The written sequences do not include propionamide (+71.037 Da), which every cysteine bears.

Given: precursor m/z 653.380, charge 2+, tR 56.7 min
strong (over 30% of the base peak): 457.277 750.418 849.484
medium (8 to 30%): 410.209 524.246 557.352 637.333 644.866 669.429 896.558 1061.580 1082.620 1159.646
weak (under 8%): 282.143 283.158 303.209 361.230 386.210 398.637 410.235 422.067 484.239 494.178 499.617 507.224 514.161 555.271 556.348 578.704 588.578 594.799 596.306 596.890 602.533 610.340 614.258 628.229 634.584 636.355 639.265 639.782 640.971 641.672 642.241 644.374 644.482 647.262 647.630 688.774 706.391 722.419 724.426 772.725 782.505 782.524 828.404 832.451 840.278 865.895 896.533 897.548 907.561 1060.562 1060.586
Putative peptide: unidentified

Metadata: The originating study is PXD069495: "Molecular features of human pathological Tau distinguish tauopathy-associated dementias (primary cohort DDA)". The sample comes from Homo sapiens. Recorded for this sample: material: cerebral cortex; clinical group: chronic traumatic encephalopathy; extract: sarkosyl-insoluble fraction. Cleaved with trypsin. The mass spectrometer was timsTOF Pro.